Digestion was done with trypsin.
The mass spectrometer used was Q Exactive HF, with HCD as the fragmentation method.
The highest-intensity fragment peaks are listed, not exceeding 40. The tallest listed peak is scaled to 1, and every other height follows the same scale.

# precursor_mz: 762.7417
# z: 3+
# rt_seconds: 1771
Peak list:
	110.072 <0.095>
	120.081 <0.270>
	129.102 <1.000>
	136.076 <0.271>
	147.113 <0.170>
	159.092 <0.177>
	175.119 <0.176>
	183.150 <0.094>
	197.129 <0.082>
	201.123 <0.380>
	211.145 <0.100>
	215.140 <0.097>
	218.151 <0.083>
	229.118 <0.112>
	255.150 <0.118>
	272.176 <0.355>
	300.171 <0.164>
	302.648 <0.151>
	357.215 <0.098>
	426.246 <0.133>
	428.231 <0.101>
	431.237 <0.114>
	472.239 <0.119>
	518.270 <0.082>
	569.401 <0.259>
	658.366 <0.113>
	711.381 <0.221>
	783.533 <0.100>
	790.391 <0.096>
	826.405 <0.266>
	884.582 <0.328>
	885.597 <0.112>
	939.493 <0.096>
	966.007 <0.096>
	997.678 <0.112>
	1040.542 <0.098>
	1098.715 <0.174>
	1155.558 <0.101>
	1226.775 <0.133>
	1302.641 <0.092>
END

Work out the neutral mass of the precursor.
Using (m/z − 1.00728) × 3, the mass is 2285.203 Da.

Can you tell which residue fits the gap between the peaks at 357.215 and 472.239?
A gap of 115.024 fits aspartate (D), residue mass 115.027.

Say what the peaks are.
147.113 y1 +K; 218.151 y2 +A; 426.246 y4 +HA; 711.381 y7 +GLD; 826.405 y8 +D; 939.493 y9 +L; 1040.542 y10 +T; 1155.558 y11 +D; 1302.641 y12 +F; 229.118 b2 +DL; 357.215 b3 +K; 472.239 b4 +D; 129.102 y1-H2O; 201.123 a2; 110.072 immonium H; 120.081 immonium F

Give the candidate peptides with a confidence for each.
* DLKDLTGKLFDTLDGLDHAAK | 0.99